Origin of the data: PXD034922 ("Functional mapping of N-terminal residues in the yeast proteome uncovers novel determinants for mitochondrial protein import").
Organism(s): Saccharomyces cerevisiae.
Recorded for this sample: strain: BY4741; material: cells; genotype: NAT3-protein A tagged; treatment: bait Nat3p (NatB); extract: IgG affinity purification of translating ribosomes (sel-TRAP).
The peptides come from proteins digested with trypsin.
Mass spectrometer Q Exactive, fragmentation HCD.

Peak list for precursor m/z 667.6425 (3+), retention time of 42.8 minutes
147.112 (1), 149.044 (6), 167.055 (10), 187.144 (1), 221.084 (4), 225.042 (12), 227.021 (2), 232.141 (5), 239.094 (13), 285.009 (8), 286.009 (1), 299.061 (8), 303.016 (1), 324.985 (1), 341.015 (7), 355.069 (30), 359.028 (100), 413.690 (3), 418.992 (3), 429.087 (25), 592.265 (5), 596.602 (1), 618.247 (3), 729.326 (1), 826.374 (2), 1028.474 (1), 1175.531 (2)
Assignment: LTDDGHLEFFPHSSAN(+0.98)GR (0.85)
PTMs: deamidation on N16
Backbone bonds with an ion: 5 of 17
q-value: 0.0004
Protein: Eukaryotic translation initiation factor 4E (CDC33, P07260)
Location: 188-205
Organism: Saccharomyces cerevisiae
Annotated peaks: 187.14 a2+ | 232.14 y2+ | 413.69 y8++ | 592.27 y6+ | 729.33 y7+ | 826.37 y8+ | 1028.47 b9+ | 1175.53 b10+